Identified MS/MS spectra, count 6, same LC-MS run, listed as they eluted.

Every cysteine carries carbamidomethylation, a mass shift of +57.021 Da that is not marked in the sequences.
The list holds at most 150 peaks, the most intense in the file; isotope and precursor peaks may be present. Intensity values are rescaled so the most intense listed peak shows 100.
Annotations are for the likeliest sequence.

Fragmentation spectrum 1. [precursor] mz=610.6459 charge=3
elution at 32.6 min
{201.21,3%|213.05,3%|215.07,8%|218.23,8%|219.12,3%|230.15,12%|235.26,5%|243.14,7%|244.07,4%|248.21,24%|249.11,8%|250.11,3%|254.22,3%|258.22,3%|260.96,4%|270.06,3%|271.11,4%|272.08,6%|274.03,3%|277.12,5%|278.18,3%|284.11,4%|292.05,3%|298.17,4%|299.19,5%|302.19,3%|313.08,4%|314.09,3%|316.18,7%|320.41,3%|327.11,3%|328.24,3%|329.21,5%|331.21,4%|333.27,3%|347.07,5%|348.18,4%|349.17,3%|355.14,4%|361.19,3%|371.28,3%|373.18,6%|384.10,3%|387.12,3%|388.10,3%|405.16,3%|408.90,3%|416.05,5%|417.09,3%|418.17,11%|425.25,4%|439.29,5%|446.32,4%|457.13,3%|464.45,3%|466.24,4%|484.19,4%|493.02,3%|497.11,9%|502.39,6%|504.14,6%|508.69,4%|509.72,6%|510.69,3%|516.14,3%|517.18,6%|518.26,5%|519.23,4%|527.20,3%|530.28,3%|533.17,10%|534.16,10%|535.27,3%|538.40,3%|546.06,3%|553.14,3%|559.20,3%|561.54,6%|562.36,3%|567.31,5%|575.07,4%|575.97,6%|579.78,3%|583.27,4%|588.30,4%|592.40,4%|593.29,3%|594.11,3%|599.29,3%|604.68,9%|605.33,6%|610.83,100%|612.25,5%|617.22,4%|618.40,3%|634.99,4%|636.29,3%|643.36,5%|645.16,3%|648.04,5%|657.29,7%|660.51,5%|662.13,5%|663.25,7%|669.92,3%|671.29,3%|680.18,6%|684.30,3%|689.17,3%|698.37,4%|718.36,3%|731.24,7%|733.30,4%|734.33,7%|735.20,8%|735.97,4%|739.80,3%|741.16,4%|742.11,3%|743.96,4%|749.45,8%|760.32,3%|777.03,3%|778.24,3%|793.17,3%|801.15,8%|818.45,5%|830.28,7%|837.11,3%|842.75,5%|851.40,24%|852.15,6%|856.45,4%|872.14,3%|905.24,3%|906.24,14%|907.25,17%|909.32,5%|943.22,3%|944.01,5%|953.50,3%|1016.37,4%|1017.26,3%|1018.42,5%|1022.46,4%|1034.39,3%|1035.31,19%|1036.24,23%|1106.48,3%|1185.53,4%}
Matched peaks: 248.21: y(2) +TK, 361.19: y(3) +I, 418.17: y(4) +G, 953.50: y(8), 592.40: y(10)(2+) +DD, 743.96: y(12)(2+) +FR, 801.15: y(13)(2+) +N, 851.40: y(14)(2+) +T, 230.15: b(2) +KT, 439.29: b(7)(2+), 575.97: b(9)(2+) +CL, 657.29: b(10)(2+) +Y, 735.20: b(12)(2+) +VG, 604.68: parent-18(3+)
Possible identities:
1) KTNFRDDCLYVGITK [0.99]

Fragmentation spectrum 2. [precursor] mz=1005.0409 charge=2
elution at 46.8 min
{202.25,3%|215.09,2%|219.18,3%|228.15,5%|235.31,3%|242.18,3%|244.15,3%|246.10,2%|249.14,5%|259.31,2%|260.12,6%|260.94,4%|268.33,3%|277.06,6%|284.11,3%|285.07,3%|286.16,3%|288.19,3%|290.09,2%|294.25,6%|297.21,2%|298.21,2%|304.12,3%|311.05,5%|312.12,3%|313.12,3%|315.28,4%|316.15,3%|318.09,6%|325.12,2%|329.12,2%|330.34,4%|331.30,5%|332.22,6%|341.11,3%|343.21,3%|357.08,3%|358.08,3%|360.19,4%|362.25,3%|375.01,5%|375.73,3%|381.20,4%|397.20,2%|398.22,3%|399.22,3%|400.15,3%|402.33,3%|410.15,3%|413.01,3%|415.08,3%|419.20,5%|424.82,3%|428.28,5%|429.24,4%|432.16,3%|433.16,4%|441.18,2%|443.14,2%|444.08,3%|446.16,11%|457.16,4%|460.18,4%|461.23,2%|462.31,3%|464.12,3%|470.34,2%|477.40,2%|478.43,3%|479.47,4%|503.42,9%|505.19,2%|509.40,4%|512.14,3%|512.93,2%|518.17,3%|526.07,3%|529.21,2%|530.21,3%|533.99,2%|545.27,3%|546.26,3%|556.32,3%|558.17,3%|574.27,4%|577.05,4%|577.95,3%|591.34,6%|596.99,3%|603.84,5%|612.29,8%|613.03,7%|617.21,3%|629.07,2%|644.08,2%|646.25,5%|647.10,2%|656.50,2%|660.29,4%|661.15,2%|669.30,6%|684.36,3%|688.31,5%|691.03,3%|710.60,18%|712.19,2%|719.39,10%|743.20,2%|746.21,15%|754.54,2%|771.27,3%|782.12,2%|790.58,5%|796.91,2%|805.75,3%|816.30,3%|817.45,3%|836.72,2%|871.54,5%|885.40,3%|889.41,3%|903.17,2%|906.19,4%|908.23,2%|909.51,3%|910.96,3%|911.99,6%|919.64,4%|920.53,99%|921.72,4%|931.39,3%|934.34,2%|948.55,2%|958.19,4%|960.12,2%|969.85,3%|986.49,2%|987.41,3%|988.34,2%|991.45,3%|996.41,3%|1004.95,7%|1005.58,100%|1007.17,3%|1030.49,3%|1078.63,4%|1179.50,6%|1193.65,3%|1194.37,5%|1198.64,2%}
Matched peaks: 331.30: y(3) +AIK, 402.33: y(4) +A, 503.42: y(5) +T, 1078.63: b(10), 446.16: b(5)-18
Possible identities:
1) AVPPVSQHYVDEALTAAIK [0.90]

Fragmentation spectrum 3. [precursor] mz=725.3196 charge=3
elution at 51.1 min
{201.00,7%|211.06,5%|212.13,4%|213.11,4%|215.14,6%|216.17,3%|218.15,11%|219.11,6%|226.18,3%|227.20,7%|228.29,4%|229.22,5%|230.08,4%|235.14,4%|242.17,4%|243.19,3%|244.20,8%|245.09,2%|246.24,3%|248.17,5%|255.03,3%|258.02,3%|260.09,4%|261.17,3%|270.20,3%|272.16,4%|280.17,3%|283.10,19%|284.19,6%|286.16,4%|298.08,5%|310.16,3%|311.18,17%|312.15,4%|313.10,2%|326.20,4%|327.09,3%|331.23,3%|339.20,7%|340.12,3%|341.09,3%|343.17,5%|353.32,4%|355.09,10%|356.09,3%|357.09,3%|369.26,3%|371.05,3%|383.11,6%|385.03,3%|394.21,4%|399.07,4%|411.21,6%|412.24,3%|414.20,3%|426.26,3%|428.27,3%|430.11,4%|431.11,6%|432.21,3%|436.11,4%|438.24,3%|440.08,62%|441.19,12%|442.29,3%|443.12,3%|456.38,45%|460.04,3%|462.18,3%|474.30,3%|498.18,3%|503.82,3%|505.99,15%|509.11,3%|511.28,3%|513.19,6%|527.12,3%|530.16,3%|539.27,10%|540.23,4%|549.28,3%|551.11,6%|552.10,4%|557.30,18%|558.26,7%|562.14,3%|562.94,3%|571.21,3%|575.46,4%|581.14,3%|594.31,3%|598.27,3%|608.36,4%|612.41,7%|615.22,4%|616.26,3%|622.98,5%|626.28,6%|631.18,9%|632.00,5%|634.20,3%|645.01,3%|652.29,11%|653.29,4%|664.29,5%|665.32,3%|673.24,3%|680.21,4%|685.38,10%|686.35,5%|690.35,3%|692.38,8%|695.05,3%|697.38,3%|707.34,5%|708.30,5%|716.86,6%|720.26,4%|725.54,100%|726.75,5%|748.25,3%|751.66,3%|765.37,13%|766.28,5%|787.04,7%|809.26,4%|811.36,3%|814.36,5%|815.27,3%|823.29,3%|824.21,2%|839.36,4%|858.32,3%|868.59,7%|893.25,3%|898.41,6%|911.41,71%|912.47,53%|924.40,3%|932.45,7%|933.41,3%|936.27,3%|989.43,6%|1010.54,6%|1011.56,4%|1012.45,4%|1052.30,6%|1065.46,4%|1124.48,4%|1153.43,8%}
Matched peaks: 248.17: y(2) +TK, 664.29: y(6), 811.36: y(7) +F, 898.41: y(8) +S, 685.38: y(12)(2+), 690.35: b(6), 201.00: a(2)
Possible identities:
1) NNTMQTDEDINSFIDGMTK [0.90]

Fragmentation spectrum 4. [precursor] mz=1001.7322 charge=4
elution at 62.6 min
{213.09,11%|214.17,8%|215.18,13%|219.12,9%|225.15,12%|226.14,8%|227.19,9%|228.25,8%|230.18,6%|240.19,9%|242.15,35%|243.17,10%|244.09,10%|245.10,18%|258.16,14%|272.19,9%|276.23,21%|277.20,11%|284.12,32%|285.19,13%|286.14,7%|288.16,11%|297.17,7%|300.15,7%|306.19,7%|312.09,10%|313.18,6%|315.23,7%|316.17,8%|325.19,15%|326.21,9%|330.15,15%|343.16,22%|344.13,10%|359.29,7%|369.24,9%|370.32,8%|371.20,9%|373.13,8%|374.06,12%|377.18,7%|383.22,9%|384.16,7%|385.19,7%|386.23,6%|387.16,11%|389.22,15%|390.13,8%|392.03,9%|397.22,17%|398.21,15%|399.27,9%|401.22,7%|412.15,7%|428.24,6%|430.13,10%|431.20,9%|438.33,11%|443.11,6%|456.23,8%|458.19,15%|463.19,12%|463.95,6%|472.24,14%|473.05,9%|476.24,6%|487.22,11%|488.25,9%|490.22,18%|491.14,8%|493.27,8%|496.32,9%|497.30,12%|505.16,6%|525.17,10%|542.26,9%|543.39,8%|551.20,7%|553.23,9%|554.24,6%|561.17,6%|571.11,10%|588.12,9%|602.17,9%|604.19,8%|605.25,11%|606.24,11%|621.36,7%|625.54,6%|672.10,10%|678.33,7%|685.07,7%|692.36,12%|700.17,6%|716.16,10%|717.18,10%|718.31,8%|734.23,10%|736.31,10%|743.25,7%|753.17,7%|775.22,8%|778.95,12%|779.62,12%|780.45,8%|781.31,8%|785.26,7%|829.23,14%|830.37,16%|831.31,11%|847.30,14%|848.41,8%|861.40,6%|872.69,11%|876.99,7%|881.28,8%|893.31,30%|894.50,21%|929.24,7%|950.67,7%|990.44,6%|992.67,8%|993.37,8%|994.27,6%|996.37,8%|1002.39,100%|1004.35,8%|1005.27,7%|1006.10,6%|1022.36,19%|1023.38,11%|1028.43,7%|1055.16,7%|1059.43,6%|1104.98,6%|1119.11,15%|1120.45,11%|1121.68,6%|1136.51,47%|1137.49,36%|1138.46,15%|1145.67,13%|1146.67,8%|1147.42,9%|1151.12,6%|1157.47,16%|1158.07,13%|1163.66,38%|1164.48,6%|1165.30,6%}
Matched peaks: 276.23: y(2) +EK, 389.22: y(3) +I, 490.22: y(4) +T, 605.25: y(5) +D, 692.36: y(6) +S, 893.31: y(8) +NS, 1022.36: y(9) +E, 1136.51: y(10) +N, 242.15: b(2) +IQ, 343.16: b(3) +T, 456.23: b(4) +L, 371.20: y(3)-18, 472.24: y(4)-18, 325.19: b(3)-18, 553.23: b(5)-18, 830.37: b(7)-17, 491.14: y(4) isotope, 894.50: y(8) isotope, 1023.38: y(9) isotope, 1137.49: y(10) isotope
Possible identities:
1) IQTLDYLFQNCKPEFLGGTVDEWLNENSSDTIEK [0.90]

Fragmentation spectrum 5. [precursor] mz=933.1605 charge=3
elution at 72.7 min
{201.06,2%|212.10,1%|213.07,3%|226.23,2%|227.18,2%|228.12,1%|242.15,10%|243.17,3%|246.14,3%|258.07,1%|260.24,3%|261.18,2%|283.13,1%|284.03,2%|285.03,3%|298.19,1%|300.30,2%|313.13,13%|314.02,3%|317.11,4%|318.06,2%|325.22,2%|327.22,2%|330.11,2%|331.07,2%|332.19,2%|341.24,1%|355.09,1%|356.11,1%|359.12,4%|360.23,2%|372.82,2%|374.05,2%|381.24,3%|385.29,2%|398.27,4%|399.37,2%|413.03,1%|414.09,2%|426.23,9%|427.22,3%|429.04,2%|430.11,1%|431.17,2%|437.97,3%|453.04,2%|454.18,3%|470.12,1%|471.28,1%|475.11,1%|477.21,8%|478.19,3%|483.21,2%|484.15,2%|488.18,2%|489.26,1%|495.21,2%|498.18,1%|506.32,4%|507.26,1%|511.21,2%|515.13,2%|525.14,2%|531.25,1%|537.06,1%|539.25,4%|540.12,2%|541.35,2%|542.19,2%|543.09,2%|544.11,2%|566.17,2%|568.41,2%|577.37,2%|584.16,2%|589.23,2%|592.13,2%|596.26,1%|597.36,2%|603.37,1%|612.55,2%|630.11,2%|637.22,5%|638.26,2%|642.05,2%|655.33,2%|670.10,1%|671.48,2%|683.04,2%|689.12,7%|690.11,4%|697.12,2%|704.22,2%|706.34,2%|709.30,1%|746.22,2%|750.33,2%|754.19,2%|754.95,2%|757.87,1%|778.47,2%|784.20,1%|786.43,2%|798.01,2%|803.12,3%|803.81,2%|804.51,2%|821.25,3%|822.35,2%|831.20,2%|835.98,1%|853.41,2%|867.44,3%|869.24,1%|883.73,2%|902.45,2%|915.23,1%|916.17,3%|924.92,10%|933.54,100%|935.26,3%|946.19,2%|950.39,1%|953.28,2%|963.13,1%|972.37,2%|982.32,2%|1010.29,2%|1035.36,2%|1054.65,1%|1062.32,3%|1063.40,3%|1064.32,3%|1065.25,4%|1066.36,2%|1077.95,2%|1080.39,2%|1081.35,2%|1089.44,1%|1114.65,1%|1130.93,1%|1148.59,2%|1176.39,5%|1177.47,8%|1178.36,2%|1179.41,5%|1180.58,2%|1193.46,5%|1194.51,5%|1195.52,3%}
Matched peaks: 246.14: y(2) +VK, 359.12: y(3) +L, 506.32: y(4) +F, 577.37: y(5) +A, 706.34: y(6) +E, 821.25: y(7) +D, 950.39: y(8) +E, 1193.46: y(10) +EN, 242.15: b(3) +GAL, 313.13: b(4) +A, 426.23: b(5) +I, 539.25: b(6) +L, 596.26: b(7) +G, 1080.39: b(13), 1179.41: b(14) +V, 867.44: b(19)(2+), 924.92: b(20)(2+) +N, 427.22: b(5) isotope, 507.26: y(4) isotope, 540.12: b(6) isotope, 822.35: y(7) isotope, 1180.58: b(14) isotope
Possible identities:
1) GALAILGSGDPGAVIQAIENEDEAFLVK [0.99]

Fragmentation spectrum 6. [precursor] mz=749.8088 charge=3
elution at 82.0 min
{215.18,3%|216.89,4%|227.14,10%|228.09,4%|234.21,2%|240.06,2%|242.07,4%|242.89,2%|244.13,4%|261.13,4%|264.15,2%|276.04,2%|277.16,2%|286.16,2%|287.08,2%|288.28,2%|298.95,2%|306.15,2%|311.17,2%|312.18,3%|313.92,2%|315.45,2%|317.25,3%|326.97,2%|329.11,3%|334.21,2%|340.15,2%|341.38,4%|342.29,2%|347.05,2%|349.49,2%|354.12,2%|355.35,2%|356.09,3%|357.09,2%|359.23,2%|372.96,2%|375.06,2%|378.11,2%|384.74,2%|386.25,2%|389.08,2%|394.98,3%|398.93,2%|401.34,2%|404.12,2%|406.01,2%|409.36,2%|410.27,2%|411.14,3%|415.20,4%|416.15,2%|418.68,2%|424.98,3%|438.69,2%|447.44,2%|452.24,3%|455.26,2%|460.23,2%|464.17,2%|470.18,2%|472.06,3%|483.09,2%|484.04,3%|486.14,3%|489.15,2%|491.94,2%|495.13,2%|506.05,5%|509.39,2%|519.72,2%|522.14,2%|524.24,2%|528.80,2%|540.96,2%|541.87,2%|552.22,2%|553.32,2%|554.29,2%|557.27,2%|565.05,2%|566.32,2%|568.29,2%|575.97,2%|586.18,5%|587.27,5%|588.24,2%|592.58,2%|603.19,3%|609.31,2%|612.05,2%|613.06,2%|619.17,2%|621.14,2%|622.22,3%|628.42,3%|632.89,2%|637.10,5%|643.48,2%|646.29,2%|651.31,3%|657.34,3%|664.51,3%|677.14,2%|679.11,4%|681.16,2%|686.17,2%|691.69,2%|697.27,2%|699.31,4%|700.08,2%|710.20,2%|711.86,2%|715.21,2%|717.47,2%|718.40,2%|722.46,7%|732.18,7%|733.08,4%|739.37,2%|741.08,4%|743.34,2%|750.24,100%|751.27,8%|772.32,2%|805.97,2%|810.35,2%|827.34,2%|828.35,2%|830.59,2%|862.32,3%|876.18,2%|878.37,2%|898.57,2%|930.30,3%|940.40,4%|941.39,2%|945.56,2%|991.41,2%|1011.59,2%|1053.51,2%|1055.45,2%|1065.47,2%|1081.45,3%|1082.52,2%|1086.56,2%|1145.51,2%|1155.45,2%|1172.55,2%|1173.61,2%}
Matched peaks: 489.15: y(4), 586.18: y(5) +P, 699.31: y(6) +L, 827.34: y(7) +Q, 940.40: y(8) +L, 1053.51: y(9) +L, 227.14: b(2) +IL, 472.06: b(5) +TGS, 506.05: b(11)(2+), 1081.45: b(12) +A, 810.35: y(7)-17, 941.39: y(8) isotope, 1082.52: b(12) isotope
Possible identities:
1) ILTGSIAALGLALLLQLPIQTK [0.90]

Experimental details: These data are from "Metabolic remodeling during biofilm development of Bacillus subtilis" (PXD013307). This one is from Bacillus subtilis subsp. subtilis NCIB 3610 = ATCC 6051 = DSM 10. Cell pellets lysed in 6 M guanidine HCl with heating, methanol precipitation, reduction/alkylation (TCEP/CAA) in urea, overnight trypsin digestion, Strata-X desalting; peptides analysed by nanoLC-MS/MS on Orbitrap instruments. Conditions of this sample: strain: NCIB 3610; material: pellicle biofilm cells; time: 32 h. The digest was prepared with trypsin. Spectra were acquired by HCD fragmentation. Low-resolution MS/MS; allow 0.5 m/z on fragment masses.